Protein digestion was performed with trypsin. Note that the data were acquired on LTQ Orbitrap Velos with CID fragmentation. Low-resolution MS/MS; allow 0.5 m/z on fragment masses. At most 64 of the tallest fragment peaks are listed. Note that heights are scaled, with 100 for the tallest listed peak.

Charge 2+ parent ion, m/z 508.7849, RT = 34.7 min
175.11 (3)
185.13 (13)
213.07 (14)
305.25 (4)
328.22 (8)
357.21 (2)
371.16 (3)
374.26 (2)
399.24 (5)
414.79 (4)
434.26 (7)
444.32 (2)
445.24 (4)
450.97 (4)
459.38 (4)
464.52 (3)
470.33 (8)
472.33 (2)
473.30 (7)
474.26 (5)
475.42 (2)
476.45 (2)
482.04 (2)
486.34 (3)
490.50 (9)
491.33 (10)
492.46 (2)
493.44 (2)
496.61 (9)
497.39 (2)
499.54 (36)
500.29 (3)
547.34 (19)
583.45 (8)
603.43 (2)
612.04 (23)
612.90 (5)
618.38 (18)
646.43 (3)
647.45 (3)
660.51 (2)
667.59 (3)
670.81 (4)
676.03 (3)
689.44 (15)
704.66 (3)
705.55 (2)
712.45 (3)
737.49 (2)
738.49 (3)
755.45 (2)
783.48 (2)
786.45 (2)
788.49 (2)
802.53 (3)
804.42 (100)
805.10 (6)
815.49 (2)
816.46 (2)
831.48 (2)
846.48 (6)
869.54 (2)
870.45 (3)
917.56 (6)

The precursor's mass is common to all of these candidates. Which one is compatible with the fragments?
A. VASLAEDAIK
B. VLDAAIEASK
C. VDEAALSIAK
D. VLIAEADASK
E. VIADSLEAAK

Candidate B, VLDAAIEASK. Count the b and y ions that match: 6 for A, 16 for B, 6 for C, 9 for D and 8 for E.

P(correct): 0.99
Peak labels: 185.13: a2; 213.07: b2; 305.25: y3; 328.22: b3; 399.24: b4; 434.26: y4; 470.33: b5; 499.54: parent-H2O^2; 547.34: y5; 583.45: b6; 618.38: y6; 689.44: y7; 712.45: b7; 783.48: b8; 786.45: y8-H2O; 804.42: y8; 870.45: b9; 917.56: y9